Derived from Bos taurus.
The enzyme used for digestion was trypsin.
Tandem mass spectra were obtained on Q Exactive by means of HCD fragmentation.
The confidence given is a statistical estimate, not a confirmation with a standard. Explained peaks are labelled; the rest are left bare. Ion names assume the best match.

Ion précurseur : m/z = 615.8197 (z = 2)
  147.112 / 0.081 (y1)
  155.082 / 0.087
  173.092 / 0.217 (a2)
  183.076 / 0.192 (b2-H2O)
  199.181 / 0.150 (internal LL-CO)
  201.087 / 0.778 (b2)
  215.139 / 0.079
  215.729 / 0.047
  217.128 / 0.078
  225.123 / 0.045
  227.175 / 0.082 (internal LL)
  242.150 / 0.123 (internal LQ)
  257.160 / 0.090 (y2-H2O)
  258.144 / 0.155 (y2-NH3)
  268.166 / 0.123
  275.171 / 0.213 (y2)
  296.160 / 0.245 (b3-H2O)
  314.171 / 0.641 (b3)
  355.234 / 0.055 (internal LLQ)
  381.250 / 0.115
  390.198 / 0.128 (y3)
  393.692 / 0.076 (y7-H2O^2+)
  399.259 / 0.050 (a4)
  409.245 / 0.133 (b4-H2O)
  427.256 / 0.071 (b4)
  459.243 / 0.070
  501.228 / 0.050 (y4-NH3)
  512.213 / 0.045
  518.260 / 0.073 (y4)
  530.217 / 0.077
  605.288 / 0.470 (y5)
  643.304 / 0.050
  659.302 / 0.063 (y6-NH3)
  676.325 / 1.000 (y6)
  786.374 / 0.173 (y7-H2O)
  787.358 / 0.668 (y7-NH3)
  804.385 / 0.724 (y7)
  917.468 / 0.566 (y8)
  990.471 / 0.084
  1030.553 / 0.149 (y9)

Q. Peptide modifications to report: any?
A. Modifications to report: none.

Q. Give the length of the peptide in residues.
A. The peptide is 11 residues long.

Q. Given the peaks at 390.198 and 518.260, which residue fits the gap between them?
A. Difference 128.062, in line with glutamine (Q) (residue mass 128.059).

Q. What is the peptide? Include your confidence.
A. EALLQASQDQK (secure, 99%)

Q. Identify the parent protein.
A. Moesin (MSN, Q2HJ49), residues 401 to 411.